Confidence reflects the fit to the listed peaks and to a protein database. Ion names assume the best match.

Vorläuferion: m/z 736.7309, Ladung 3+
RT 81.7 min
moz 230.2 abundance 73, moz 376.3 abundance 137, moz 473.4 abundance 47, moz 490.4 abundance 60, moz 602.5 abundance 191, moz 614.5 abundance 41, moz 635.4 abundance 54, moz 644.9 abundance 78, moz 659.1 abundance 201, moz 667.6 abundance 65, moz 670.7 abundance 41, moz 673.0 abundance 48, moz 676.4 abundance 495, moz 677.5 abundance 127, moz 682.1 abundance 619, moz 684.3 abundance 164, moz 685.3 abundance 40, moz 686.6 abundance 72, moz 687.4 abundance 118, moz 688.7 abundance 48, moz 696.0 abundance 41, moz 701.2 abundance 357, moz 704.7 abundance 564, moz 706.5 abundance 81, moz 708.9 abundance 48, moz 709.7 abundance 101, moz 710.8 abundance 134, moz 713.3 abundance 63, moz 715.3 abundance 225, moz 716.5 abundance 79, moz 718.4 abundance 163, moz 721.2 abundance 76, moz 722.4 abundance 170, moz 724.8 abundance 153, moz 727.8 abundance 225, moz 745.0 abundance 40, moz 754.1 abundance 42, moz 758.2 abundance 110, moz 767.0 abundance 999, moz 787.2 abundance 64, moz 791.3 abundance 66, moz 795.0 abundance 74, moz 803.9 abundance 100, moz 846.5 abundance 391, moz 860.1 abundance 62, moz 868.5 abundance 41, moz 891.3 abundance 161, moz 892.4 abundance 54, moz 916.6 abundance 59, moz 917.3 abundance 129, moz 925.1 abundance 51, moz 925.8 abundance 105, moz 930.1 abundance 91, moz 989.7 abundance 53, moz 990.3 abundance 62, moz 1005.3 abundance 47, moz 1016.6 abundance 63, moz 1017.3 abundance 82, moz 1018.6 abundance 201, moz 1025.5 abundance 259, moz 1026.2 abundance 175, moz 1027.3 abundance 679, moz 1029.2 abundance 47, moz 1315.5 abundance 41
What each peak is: 376.3 is y1 | 490.4 is y2 | 676.4 is y3 | 791.3 is y4 | 682.1 is y7++ | 803.9 is y9++ | 868.5 is y10++ | 925.8 is y11++ | 846.5 is b5 | 659.1 is b7++ | 709.7 is b8++ | 767.0 is b9++ | 917.3 is b11++ | 673.0 is y7-H2O++ | 795.0 is y9-H2O++ | 713.3 is b4-H2O | 758.2 is b9-H2O++ | 602.5 is b6++ or b3 | 677.5 is y3 13C
ID: (tmt)-ENEEDK(tmt)LTDWNK(tmt) (confidence 99%)
Mods: a TMT 6/10/11-plex tag on the N-terminus, a TMT 6/10/11-plex tag on K6 and a TMT 6/10/11-plex tag on K12
Molecular formula: C88[13C]12H157N20[15N]3O32
Calculated monoisotopic mass: 2207.1679 Da
Mass error: +1.4 ppm
Matched intensity: 42%
Bond coverage: 9 of 11
Protein match: RNA-binding protein 6 (RBM6, P78332)
Residues: 943-954
Protein's organism: Homo sapiens
Measured neutral mass: 2207.171 Da
Residues whose order the peaks leave open: E4-D5, K6-L7

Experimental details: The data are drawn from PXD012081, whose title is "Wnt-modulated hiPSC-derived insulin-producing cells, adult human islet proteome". Sampled organism(s): Homo sapiens. Conditions of this sample: run type: fraction series; material: hiPSC-derived pancreatic endocrine cells and adult pancreatic islets (mixed in TMT pool); extract: basic pH reversed-phase peptide fraction. Protein digestion was performed with trypsin. Spectra from Orbitrap Fusion, fragmentation method CID. MS2 resolution: low (0.5 m/z tolerance).